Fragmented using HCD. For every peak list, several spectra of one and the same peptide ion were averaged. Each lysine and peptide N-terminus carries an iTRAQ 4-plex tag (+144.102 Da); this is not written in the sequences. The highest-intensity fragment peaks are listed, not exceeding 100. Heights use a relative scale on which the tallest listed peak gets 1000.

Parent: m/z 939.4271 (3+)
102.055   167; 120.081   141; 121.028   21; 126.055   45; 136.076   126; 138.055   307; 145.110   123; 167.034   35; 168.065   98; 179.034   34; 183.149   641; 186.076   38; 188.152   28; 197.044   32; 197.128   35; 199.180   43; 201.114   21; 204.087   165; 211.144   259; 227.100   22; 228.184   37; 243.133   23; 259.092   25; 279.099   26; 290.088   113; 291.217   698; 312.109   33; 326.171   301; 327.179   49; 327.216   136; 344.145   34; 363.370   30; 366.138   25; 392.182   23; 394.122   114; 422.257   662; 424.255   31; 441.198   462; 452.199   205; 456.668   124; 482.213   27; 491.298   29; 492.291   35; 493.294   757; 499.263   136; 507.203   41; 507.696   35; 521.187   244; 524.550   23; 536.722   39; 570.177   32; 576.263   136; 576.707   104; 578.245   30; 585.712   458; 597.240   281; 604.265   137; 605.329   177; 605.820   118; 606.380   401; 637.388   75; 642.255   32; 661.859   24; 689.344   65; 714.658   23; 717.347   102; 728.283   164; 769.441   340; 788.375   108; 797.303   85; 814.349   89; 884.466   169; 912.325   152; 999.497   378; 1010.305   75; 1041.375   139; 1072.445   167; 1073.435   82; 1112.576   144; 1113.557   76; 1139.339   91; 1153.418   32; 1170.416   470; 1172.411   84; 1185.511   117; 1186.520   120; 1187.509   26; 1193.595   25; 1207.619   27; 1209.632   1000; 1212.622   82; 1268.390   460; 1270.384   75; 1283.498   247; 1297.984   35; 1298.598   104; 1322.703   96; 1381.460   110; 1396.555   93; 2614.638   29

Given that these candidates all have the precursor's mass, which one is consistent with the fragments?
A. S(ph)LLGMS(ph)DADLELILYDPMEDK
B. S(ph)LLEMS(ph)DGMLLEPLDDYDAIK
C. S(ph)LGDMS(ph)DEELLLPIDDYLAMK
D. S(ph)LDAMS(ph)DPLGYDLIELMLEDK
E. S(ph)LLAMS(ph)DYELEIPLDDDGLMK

Choice C (S(ph)LGDMS(ph)DEELLLPIDDYLAMK).

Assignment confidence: near certain, 99%
Peak identities: 1209.632 y9, 493.294 y3, 291.217 y1, 422.257 y2, 183.149 int. LP-CO, 1170.416 b9-H3PO4, 441.198 int. PIDD, 1268.390 b9, 606.380 y4, 999.497 y7, 769.441 y5, 326.171 int. PID, 597.240 b4, 211.144 int. LP, 1283.498 b10-H3PO4, 605.329 y9++, 884.466 y6, 102.055 imm E, 728.283 b5, 912.325 b7-H3PO4, 1112.576 y8, 1041.375 b8-H3PO4, 604.265 int. PIDDY, 327.216 b2-H3PO4, 499.263 b4-H3PO4, 136.076 imm Y, 145.110 cleaved tag, 605.820 y9++ iso1, 394.122 int. DDY, 1381.460 b10, 717.347 int. PIDDYL, 1322.703 y10, 1139.339 b8, 797.303 b6-H3PO4, 1010.305 b7, 327.179 int. PID iso1, 507.203 int. IDDY, 344.145 int. IDD, 312.109 b1, 482.213 b3, 279.099 int. DY, 259.092 int. EE, 661.859 y10++, 392.182 int. DYL, 243.133 int. EL